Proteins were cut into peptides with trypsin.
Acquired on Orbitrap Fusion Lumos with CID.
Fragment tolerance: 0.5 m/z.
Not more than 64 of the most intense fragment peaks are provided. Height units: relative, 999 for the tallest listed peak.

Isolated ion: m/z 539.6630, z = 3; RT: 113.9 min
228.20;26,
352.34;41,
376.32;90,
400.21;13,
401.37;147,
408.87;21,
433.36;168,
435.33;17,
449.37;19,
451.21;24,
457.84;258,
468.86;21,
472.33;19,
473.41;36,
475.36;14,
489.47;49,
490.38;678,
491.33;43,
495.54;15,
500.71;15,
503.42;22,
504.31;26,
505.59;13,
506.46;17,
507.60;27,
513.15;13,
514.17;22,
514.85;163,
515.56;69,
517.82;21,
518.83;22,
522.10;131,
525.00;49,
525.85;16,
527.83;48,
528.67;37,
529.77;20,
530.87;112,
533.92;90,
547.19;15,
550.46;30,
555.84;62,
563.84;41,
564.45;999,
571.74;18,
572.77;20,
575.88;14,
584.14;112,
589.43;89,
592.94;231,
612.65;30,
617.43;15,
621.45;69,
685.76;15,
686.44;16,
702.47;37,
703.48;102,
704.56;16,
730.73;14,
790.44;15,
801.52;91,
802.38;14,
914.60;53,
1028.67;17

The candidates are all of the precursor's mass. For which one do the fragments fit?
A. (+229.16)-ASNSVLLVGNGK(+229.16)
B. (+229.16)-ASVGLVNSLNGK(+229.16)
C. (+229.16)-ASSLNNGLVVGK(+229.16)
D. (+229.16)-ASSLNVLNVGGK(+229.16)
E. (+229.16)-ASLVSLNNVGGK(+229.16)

Answer: D
Matched b and y fragment ions: 11 for A, 3 for B, 9 for C, 15 for D and 9 for E.

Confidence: high
Ion assignments: {"y(1)": 376.32, "b(6)++": 401.37, "y(6)++": 408.87, "y(2)": 433.36, "b(7)++": 457.84, "y(3)-NH3": 473.41, "y(3)": 490.38, "y(3) isotope": 491.33, "b(8)++": 514.85, "y(8)++": 515.56, "precursor-H2O+++": 533.92, "b(9)++": 564.45, "b(10)-H2O++": 584.14, "y(4)": 589.43, "b(10)++": 592.94, "b(11)++": 621.45, "b(5)": 702.47, "y(5)": 703.48, "y(5) isotope": 704.56, "b(6)": 801.52, "b(6) isotope": 802.38, "b(7)": 914.60, "b(8)": 1028.67}